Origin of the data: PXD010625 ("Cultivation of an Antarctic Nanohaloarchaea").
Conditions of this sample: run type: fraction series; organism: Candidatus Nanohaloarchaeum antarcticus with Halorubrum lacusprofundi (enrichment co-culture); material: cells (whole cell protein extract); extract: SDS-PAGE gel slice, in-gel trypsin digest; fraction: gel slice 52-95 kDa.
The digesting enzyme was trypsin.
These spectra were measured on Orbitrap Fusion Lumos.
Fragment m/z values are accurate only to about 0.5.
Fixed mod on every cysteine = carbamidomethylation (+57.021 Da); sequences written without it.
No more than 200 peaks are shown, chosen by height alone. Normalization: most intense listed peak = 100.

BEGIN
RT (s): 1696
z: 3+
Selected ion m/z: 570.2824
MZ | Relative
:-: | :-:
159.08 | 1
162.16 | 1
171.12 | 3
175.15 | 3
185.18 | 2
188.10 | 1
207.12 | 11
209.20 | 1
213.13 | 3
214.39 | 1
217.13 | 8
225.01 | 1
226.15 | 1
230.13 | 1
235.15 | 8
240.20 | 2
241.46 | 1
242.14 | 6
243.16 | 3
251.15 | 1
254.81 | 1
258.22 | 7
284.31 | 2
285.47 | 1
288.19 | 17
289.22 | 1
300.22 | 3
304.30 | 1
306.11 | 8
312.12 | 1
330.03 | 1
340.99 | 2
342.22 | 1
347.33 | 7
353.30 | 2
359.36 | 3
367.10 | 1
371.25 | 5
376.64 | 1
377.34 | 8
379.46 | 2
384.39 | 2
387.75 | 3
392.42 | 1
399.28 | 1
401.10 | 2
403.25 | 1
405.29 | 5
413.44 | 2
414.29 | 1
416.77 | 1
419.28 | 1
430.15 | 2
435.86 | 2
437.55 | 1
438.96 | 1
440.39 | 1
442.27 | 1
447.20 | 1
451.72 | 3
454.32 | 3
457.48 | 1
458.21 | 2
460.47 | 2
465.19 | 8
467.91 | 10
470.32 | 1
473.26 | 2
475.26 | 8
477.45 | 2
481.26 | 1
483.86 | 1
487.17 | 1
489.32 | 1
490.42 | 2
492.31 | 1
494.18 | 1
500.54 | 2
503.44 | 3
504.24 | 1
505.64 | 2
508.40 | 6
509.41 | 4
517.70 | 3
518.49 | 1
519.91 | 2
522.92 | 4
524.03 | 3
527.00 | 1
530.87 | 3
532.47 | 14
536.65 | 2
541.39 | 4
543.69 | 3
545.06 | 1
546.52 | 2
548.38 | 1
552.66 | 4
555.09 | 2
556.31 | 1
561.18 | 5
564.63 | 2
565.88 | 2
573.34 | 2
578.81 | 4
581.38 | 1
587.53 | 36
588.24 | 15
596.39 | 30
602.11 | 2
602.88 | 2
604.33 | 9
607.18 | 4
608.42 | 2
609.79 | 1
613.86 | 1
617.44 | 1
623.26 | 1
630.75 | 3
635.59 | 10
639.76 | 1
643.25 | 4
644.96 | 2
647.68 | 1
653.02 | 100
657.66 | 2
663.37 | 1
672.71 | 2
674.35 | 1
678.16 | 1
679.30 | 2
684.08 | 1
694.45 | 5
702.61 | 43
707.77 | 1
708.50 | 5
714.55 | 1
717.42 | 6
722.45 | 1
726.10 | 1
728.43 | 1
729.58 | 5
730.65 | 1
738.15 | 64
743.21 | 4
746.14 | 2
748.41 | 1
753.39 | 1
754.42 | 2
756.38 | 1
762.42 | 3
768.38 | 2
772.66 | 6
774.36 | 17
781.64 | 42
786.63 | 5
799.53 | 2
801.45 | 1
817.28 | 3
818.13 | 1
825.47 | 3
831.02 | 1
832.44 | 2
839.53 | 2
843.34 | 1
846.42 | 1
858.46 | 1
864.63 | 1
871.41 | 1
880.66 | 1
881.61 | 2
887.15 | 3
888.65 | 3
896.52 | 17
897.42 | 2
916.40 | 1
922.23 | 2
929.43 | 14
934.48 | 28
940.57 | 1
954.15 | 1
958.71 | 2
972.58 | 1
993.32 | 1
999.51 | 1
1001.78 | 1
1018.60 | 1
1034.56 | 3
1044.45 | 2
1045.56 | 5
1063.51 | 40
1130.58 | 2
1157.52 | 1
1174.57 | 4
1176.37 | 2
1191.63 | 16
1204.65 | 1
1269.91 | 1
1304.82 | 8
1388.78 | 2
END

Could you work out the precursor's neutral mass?
The calculation (m/z − 1.00728) × 3 returns 1707.825 Da.

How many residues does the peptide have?
It has 15 residues.

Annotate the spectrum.
m/z 175.15: y_1
m/z 207.12: a_2
m/z 217.13: b_2-H2O
m/z 235.15: b_2
m/z 288.19: b_3-H2O
m/z 306.11: b_3
m/z 347.33: y_3
m/z 387.75: y_7^2
m/z 405.29: b_4
m/z 467.91: y_8^2
m/z 475.26: y_4
m/z 532.47: y_9^2
m/z 587.53: y_10-H2O^2
m/z 596.39: y_10^2
m/z 604.33: y_5
m/z 653.02: y_11^2
m/z 702.61: y_12^2
m/z 717.42: y_6
m/z 738.15: y_13^2
m/z 774.36: y_7
m/z 781.64: y_14^2
m/z 934.48: y_8
m/z 1063.51: y_9
m/z 1174.57: y_10-NH3
m/z 1191.63: y_10
m/z 1304.82: y_11

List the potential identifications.
FSAVLQECGIEKGDR, probability 99%

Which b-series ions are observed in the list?
b2, b3 and b4.